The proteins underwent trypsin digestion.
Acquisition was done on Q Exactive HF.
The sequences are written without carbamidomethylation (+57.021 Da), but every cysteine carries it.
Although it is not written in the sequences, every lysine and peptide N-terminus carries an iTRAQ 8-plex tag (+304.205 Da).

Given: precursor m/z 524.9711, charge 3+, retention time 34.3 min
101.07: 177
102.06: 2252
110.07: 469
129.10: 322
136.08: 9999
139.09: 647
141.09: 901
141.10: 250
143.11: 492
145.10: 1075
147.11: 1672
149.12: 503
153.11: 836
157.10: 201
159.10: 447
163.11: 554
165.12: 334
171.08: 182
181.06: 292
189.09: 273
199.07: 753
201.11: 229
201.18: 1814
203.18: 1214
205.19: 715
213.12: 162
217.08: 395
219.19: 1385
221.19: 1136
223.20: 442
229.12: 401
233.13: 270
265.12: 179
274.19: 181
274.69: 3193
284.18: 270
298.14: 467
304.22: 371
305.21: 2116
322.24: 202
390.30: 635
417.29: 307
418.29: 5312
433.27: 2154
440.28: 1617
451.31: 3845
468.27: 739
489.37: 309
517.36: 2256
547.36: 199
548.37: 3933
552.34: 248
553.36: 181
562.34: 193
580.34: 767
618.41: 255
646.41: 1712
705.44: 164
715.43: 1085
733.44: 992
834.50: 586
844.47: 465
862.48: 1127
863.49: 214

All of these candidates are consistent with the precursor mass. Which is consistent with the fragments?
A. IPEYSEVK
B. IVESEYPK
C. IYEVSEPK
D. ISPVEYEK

It's B: IVESEYPK. Matches among the b and y ions: 2 for A, 8 for B, 4 for C and 2 for D.

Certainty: high
What each peak is:
- E immonium, 102.06
- Y immonium, 136.08
- y2²⁺, 274.69
- whole tag, 305.21
- a1, 390.30
- b1, 418.29
- y1, 451.31
- a2, 489.37
- b2, 517.36
- y2, 548.37
- a3, 618.41
- b3, 646.41
- a4, 705.44
- b4-H2O, 715.43
- b4, 733.44
- b5-H2O, 844.47
- b5, 862.48